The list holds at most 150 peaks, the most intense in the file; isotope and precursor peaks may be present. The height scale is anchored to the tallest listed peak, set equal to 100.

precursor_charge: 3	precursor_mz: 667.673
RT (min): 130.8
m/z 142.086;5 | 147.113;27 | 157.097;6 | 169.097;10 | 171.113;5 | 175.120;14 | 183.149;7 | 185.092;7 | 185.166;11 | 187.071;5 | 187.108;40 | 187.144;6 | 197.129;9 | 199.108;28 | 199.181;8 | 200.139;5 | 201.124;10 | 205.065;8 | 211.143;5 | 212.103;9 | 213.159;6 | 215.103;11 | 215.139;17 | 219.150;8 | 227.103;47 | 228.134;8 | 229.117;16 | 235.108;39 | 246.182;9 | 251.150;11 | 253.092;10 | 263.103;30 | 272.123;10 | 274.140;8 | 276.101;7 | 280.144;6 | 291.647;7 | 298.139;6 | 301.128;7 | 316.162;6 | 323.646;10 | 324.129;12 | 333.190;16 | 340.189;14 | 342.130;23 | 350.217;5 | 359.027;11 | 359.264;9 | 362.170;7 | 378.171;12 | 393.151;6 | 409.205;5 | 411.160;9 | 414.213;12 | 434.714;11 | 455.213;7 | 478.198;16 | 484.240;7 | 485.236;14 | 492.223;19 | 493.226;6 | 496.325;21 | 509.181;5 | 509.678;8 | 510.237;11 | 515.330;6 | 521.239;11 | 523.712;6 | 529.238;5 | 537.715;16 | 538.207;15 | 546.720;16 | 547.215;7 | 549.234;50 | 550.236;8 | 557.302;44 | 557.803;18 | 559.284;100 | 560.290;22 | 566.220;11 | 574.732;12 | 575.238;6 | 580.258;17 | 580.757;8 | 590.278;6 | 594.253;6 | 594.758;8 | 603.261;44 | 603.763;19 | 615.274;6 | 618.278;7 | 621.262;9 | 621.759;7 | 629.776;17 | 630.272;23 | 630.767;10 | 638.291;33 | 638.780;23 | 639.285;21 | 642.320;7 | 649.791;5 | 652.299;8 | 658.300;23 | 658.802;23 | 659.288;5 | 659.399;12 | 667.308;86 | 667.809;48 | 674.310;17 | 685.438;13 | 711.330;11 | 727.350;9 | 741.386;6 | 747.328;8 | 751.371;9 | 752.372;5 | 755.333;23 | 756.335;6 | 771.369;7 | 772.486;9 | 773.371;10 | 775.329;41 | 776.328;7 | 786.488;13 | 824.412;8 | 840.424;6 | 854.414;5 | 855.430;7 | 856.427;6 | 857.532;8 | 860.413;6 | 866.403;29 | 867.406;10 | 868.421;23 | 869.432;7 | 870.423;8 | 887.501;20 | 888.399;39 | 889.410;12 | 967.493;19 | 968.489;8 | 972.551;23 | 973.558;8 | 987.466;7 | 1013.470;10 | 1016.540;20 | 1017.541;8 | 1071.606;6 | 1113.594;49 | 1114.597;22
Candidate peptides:
1. SK(cm)GM(ox)APELPEDLYHLVK (likely, 70%)
Marked peaks: 147.113 is y1, 246.182 is y2, 274.140 is b2, 276.101 is int GM(ox)A, 298.139 is int APE, 323.646 is b6^2, 340.189 is int PEL, 342.130 is int PED, 350.217 is int HLV, 359.264 is y3, 414.213 is int LYH, 455.213 is int LPED, 478.198 is b4, 485.236 is b5-CH4SO, 496.325 is y4, 521.239 is a5, 529.238 is int DLYH, 549.234 is b5, 550.236 is b5 M+1, 557.302 is y9^2, 557.803 is y9^2 M+1, 615.274 is b11^2, 618.278 is int PEDLY, 711.330 is b7-CH4SO, 755.333 is int PEDLYH, 756.335 is int PEDLYH M+1, 775.329 is b7, 776.328 is b7 M+1, 824.412 is b8-CH4SO, 855.430 is y15-H2O^2, 887.501 is y7, 1016.540 is y8, 1017.541 is y8 M+1, 1113.594 is y9, 1114.597 is y9 M+1

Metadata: Species listed for the study: Caenorhabditis elegans and Homo sapiens. Proteins were proteolysed with trypsin. Which instrument and fragmentation? Q Exactive HF and HCD.